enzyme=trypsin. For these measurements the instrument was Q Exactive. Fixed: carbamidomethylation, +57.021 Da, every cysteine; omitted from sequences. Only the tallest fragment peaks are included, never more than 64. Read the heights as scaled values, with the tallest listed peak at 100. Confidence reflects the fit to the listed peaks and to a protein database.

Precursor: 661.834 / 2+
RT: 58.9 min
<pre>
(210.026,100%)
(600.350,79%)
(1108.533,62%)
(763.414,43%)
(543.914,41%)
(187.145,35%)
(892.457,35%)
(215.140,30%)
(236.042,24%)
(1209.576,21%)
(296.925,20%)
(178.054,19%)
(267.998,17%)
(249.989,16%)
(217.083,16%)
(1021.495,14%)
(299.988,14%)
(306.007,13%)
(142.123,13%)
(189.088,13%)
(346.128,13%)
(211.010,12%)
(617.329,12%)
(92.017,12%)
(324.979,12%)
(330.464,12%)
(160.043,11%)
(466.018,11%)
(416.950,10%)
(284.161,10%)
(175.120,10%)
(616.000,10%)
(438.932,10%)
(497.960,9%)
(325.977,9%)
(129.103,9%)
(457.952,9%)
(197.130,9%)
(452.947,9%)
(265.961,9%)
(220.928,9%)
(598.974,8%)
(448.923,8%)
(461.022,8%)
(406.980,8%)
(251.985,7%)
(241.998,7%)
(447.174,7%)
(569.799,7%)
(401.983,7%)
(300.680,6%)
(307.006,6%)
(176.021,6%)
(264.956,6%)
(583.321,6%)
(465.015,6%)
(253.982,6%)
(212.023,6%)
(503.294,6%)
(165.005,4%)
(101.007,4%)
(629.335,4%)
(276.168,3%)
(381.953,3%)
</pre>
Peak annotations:
- y_5, 600.35
- y_9, 1108.53
- y_6, 763.41
- a_2, 187.15
- y_7, 892.46
- b_2, 215.14
- y_10, 1209.58
- y_8, 1021.50
- int. SEE, 346.13
- b_3-H2O, 284.16
- y_1, 175.12
- b_2-H2O, 197.13
- int. TSEE, 447.17
- y_5 2+, 300.68
- y_5-NH3, 583.32
- y_4, 503.29
- y_2, 276.17
Best match: ITSEEYPLNTR (confidence 0.99)
Modified residues: none | Formula: C57H91N15O21 | Explained intensity: 40% | Backbone bonds with an ion: 9 of 10 | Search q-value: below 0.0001 | Residues whose order the peaks leave open: L8-N9